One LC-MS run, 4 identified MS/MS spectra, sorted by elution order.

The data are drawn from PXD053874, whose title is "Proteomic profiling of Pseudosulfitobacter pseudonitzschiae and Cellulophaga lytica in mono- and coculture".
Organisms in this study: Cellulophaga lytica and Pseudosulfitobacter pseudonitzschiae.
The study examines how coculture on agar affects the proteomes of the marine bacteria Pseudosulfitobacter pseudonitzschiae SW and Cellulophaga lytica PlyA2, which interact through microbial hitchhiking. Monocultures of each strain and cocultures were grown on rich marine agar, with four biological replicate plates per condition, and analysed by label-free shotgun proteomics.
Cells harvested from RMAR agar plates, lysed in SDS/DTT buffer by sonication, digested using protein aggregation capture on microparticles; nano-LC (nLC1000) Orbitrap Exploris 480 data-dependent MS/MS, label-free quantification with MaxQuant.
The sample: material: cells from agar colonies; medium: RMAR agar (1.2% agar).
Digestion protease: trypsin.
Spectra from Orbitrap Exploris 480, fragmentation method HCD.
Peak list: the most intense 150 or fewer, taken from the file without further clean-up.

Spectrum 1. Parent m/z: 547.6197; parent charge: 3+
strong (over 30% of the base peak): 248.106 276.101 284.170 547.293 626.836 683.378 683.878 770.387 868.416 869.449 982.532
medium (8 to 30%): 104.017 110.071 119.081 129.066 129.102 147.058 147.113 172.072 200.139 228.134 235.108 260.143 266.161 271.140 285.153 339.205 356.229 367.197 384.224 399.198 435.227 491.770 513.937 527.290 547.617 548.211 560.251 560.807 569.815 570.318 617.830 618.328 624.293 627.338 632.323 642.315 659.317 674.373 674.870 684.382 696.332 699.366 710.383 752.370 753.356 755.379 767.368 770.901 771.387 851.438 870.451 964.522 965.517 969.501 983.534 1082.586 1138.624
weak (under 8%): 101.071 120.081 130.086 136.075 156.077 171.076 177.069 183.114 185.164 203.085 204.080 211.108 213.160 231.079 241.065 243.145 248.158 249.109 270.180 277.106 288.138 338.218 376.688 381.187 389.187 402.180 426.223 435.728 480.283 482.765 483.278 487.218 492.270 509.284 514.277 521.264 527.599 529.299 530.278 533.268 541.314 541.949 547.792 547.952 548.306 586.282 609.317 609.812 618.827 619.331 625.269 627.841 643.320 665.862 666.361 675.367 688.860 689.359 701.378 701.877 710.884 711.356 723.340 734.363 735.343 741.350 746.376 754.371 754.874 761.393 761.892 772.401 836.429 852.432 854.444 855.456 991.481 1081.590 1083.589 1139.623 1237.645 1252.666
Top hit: TC[+71.0371]LNGVLVQDKDHK, 90%
Species: Cellulophaga lytica
Matched peaks: 147.113: y1, 284.170: y2, 399.198: y3, 527.290: y4, 642.315: y5, 770.387: y6, 869.449: y7, 435.227: y7++, 982.532: y8, 491.770: y8++, 1081.590: y9, 1138.624: y10, 569.815: y10++, 1252.666: y11, 626.836: y11++, 683.378: y12++, 513.937: y13+++, 276.101: b2, 389.187: b3, 560.251: b5, 659.317: b6, 772.401: b7, 129.102: y1-H2O, 130.086: y1-NH3, 266.161: y2-H2O, 381.187: y3-H2O, 509.284: y4-H2O, 752.370: y6-H2O, 753.356: y6-NH3, 376.688: y6-H2O++, 851.438: y7-H2O, 426.223: y7-H2O++, 964.522: y8-H2O, 482.765: y8-H2O++, 560.807: y10-H2O++, 617.830: y11-H2O++, 618.328: y11-NH3++, 674.373: y12-H2O++, 761.393: y13-H2O++, 761.892: y13-NH3++, 755.379: b7-NH3, 854.444: b8-NH3, 248.106: a2, 541.949: precursor-NH3+++, 547.617: precursor+++, 172.072: int. NG, 185.164: int. VL-CO, 213.160: int. VL, 260.143: int. C[+71.0371]L-CO, 270.180: int. GVL, 271.140: int. NGV, 285.153: int. LNG, 288.138: int. C[+71.0371]L, 384.224: int. LNGV, 402.180: int. C[+71.0371]LN, 487.218: int. QDKD, 101.071: immonium Q, 110.071: immonium H, 249.109: a2 13C, 277.106: b2 13C, 435.728: y7++ 13C, 492.270: y8++ 13C, 547.952: precursor+++ 13C, 570.318: y10++ 13C, 618.827: y11-NH3++ 13C, 619.331: y11-NH3++ 13C2, 627.338: y11++ 13C, 627.841: y11++ 13C2, 643.320: y5 13C, 674.870: y12-H2O++ 13C, 675.367: y12-H2O++ 13C2, 683.878: y12++ 13C, 684.382: y12++ 13C2, 771.387: y6 13C, 870.451: y7 13C, 965.517: y8-H2O 13C, 983.534: y8 13C, 1139.623: y10 13C
Looks chimeric with: NLTAYEQTR (2+, m/z 548.28): 228.134: b2, 533.268: y4, 696.332: y5, 767.368: y6, 868.416: y7

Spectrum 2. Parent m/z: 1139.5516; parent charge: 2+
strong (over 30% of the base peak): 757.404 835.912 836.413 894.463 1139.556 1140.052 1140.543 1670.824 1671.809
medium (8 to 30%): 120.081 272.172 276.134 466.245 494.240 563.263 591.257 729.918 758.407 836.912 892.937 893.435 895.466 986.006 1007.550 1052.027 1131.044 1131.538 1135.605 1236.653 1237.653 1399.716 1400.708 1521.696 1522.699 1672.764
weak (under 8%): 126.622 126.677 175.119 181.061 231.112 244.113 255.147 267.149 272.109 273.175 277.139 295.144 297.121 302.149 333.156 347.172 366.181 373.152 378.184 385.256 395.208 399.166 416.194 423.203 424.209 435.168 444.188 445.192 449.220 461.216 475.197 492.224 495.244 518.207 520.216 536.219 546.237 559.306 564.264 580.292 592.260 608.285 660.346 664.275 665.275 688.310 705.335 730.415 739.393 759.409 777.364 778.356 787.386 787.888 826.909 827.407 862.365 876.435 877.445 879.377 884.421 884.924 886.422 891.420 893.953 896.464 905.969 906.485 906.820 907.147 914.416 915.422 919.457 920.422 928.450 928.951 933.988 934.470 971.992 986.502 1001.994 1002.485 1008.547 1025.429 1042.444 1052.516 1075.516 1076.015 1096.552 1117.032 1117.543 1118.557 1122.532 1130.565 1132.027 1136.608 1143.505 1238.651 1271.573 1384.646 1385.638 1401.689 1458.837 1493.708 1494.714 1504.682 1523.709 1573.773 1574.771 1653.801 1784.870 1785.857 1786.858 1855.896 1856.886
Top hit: GAFFANPC[+71.0371]YTQIHPTC[+71.0371]IPR, 90%
Species: Cellulophaga lytica
Matched peaks: 175.119: y1, 272.172: y2, 385.256: y3, 559.306: y4, 660.346: y5, 757.404: y6, 894.463: y7, 1007.550: y8, 1135.605: y9, 1236.653: y10, 1399.716: y11, 1573.773: y12, 787.386: y12++, 1670.824: y13, 835.912: y13++, 1784.870: y14, 892.937: y14++, 1855.896: y15, 928.450: y15++, 1001.994: y16++, 1075.516: y17++, 276.134: b3, 423.203: b4, 494.240: b5, 608.285: b6, 705.335: b7, 879.377: b8, 1042.444: b9, 1143.505: b10, 1384.646: b12, 1521.696: b13, 255.147: y2-NH3, 739.393: y6-H2O, 1653.801: y13-NH3, 826.909: y13-H2O++, 827.407: y13-NH3++, 884.421: y14-NH3++, 919.457: y15-H2O++, 591.257: b6-NH3, 688.310: b7-NH3, 862.365: b8-NH3, 1025.429: b9-NH3, 1504.682: b13-NH3, 395.208: a4, 466.245: a5, 580.292: a6, 1493.708: a13, 1131.044: precursor-NH3++, 1139.556: precursor++, 244.113: int. PC[+71.0371]-CO, 267.149: int. FF-CO, 272.109: int. PC[+71.0371], 295.144: int. FF, 333.156: int. FAN, 366.181: int. AFF, 373.152: int. PTC[+71.0371], 435.168: int. PC[+71.0371]Y, 536.219: int. PC[+71.0371]YT, 664.275: int. PC[+71.0371]YTQ, 777.364: int. PC[+71.0371]YTQI, 120.081: immonium F, 273.175: y2 13C, 277.139: b3 13C, 424.209: b4 13C, 495.244: b5 13C, 592.260: b6-NH3 13C, 665.275: int. PC[+71.0371]YTQ 13C, 758.407: y6 13C, 759.409: y6 13C2, 787.888: y12++ 13C, 836.413: y13++ 13C, 836.912: y13++ 13C2, 884.924: y14-NH3++ 13C, 893.435: y14++ 13C, 895.466: y7 13C, 896.464: y7 13C2, 928.951: y15++ 13C, 1008.547: y8 13C, 1076.015: y17++ 13C, 1131.538: precursor-NH3++ 13C, 1136.608: y9 13C, 1140.052: precursor++ 13C, 1237.653: y10 13C, 1238.651: y10 13C2, 1385.638: b12 13C, 1400.708: y11 13C, 1494.714: a13 13C, 1522.699: b13 13C, 1523.709: b13 13C2, 1574.771: y12 13C, 1856.886: y15 13C

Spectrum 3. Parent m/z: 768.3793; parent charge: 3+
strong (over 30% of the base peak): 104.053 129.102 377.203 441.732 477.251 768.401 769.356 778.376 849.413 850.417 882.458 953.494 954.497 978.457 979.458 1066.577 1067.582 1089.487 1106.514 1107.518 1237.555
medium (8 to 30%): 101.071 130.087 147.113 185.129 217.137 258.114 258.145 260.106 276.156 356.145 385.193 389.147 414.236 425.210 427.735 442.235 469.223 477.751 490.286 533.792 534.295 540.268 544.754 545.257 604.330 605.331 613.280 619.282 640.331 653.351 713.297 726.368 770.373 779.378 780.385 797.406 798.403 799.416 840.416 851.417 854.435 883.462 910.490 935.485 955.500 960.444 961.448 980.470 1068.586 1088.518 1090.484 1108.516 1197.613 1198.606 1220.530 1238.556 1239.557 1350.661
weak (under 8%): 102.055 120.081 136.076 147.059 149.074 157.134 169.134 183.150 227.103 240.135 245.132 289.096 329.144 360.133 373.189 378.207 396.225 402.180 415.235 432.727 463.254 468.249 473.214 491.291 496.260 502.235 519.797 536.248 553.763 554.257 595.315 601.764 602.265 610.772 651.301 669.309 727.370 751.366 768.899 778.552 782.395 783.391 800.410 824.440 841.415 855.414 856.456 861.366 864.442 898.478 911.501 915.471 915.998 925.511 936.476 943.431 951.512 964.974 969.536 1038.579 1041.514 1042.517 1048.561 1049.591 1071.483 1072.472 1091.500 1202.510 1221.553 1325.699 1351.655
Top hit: GVKEPEELALMQEAC[+71.0371]NITEK, 90%
Species: Cellulophaga lytica
Matched peaks: 147.113: y1, 276.156: y2, 377.203: y3, 490.286: y4, 604.330: y5, 778.376: y6, 849.413: y7, 425.210: y7++, 978.457: y8, 1106.514: y9, 553.763: y9++, 1237.555: y10, 619.282: y10++, 414.236: b4, 640.331: b6, 385.193: b7++, 882.458: b8, 441.732: b8++, 953.494: b9, 477.251: b9++, 1066.577: b10, 533.792: b10++, 1197.613: b11, 130.087: y1-NH3, 258.145: y2-H2O, 960.444: y8-H2O, 1089.487: y9-NH3, 544.754: y9-H2O++, 1220.530: y10-NH3, 610.772: y10-NH3++, 396.225: b4-H2O, 751.366: b7-H2O, 864.442: b8-H2O, 432.727: b8-H2O++, 935.485: b9-H2O, 936.476: b9-NH3, 468.249: b9-H2O++, 1048.561: b10-H2O, 129.102: a2, 1038.579: a10, 157.134: int. LA-CO, 185.129: int. LA, 217.137: int. LM-CO, 227.103: int. EP, 245.132: int. LM, 260.106: int. MQ, 289.096: int. C[+71.0371]N, 329.144: int. QEA, 356.145: int. EPE, 360.133: int. AC[+71.0371]N, 373.189: int. LMQ, 389.147: int. MQE, 402.180: int. C[+71.0371]NI, 473.214: int. AC[+71.0371]NI, 502.235: int. LMQE, 540.268: int. PEELA, 653.351: int. PEELAL, 101.071: immonium Q, 102.055: immonium E, 104.053: immonium M, 378.207: y3 13C, 415.235: b4 13C, 442.235: b8++ 13C, 477.751: b9++ 13C, 491.291: y4 13C, 534.295: b10++ 13C, 545.257: y9-H2O++ 13C, 605.331: y5 13C, 779.378: y6 13C, 780.385: y6 13C2, 850.417: y7 13C, 851.417: y7 13C2, 883.462: b8 13C, 954.497: b9 13C, 955.500: b9 13C2, 961.448: y8-H2O 13C, 979.458: y8 13C, 1067.582: b10 13C, 1068.586: b10 13C2, 1090.484: y9-NH3 13C, 1107.518: y9 13C, 1108.516: y9 13C2, 1198.606: b11 13C, 1238.556: y10 13C, 1239.557: y10 13C2

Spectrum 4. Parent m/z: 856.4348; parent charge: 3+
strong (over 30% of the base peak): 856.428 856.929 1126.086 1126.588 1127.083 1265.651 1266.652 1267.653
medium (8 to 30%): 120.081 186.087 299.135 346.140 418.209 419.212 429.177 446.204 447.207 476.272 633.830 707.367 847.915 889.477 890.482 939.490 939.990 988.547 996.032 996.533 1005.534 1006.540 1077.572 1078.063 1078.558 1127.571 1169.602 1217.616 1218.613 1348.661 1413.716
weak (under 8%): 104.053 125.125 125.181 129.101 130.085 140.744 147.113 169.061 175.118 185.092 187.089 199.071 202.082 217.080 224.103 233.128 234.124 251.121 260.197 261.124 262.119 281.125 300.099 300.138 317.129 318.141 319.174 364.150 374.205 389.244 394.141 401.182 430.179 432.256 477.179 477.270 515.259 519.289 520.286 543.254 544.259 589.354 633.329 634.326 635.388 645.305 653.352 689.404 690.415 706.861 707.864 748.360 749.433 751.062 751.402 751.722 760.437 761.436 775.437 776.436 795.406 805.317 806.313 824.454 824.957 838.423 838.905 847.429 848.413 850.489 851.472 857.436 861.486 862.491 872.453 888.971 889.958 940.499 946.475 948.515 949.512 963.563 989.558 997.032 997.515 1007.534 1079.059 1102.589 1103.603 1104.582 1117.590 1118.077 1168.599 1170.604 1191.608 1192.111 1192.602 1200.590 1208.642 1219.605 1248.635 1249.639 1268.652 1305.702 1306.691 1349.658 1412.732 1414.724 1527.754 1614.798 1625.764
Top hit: ANMPYITERWPGGMLTNFVTIR, 99%
Chemical formula: C116H179N31O31S2
Calculated mass: 2566.2825 Da
Cleavages seen: 16 of 21
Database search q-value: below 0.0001
Species: Cellulophaga lytica
Order not fixed by the main ion series: R9-W10, G12-M14, F18-V19, T20-I21
Matched peaks: 175.118: y1, 389.244: y3, 635.388: y5, 749.433: y6, 850.489: y7, 963.563: y8, 1208.642: y11, 1305.702: y12, 653.352: y12++, 824.454: y14++, 888.971: y15++, 939.490: y16++, 996.032: y17++, 1077.572: y18++, 1126.086: y19++, 751.062: y19+++, 1191.608: y20++, 1248.635: y21++, 186.087: b2, 317.129: b3, 1117.590: y19-NH3++, 169.061: b2-NH3, 300.099: b3-NH3, 374.205: int. PYI, 104.053: immonium M, 120.081: immonium F, 187.089: b2 13C, 751.402: y19+++ 13C, 824.957: y14++ 13C, 939.990: y16++ 13C, 940.499: y16++ 13C2, 996.533: y17++ 13C, 997.032: y17++ 13C2, 1126.588: y19++ 13C, 1127.083: y19++ 13C2, 1192.111: y20++ 13C, 1192.602: y20++ 13C2
Looks chimeric with: ESFMDNVNWISELK (2+, m/z 856.40): 147.113: y1, 217.080: b2, 260.197: y2, 364.150: b3, 476.272: y4, 589.354: y5, 775.437: y6, 889.477: y7, 988.547: y8, 1102.589: y9, 1217.616: y10, 1348.661: y11